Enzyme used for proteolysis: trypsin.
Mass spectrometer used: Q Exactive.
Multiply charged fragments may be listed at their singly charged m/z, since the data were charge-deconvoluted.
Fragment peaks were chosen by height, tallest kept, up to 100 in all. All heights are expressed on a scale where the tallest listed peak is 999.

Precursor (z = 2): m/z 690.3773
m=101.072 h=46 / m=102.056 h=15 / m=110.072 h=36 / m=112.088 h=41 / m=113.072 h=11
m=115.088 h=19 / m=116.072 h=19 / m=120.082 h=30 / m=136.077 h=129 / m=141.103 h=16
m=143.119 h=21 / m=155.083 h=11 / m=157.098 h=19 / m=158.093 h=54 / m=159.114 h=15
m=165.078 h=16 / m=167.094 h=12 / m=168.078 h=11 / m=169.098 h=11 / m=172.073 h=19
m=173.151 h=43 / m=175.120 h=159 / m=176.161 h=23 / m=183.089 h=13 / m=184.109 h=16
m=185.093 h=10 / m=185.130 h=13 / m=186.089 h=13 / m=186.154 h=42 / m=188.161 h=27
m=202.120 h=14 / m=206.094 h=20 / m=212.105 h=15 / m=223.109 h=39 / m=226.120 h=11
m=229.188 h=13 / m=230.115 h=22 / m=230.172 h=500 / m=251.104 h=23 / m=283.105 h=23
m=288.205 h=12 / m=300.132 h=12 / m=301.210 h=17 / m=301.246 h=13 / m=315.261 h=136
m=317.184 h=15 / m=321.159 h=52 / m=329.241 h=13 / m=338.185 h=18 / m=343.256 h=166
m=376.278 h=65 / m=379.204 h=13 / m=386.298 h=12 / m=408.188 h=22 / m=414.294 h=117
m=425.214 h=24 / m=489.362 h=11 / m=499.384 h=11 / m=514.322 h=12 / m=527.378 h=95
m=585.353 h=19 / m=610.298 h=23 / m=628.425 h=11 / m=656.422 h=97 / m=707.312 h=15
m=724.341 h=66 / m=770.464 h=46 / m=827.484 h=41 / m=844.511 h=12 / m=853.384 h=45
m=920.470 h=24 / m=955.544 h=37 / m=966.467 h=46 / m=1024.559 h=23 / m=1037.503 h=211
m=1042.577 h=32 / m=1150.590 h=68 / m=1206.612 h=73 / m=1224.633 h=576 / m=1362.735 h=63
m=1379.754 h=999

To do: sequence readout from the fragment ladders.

The precursor's neutral mass is 1378.740 Da, given m/z 690.3773 and charge 2+.

The y-ion series, read from the C-terminus, with a start of 19.018 (water plus a proton):
y1 175.120: +156.102 = R
y2 338.185: +163.065 = Y
y3 425.214: +87.029 = S
y5 610.298: +185.084 = a gap that fits A + N, or G + Q (order open)
y6 724.341: +114.043 = N
y7 853.384: +129.043 = E
y8 966.467: +113.083 = L/I
y9 1037.503: +71.036 = A
The gap from the last y ion to the whole peptide (MH+) is 342.24, which corresponds to L/I with the terminal +229.16

b series, read from the N-terminus, starting from a proton (1.007):
b1 343.256: +342.249 = L/I with the terminal +229.16
b2 414.294: +71.038 = A
b3 527.378: +113.084 = L/I
b4 656.422: +129.044 = E
b5 770.464: +114.042 = N
b6 827.484: +57.020 = G
b7 955.544: +128.060 = Q
b8 1042.577: +87.033 = S
From the last b ion up to MH+ less water: 319.16 = a gap that fits R + Y (order open)

matched_peptide = (tmt)-IALENGQSYR; calculated_mass = 1378.741 Da. The masses do not tell L from I, so that choice is not read from the ladders.

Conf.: 99%
Peaks accounted for: imm. Q 101.072, imm. E 102.056, imm. R-NH3 112.088, imm. Y 136.077, y1-NH3 158.093, y1 175.120, intact tag 230.172, int(NGQ) 300.132, a1 315.261, y2-NH3 321.159, y2 338.185, b1 343.256, a2 386.298, y3-NH3 408.188, b2 414.294, y3 425.214, a3 499.384, b3 527.378, y5 610.298, a4 628.425, b4 656.422, y6-NH3 707.312, y6 724.341, b5 770.464, b6 827.484, y7 853.384, b7 955.544, y8 966.467, b8-H2O 1024.559, y9 1037.503, b8 1042.577, precursor 1379.754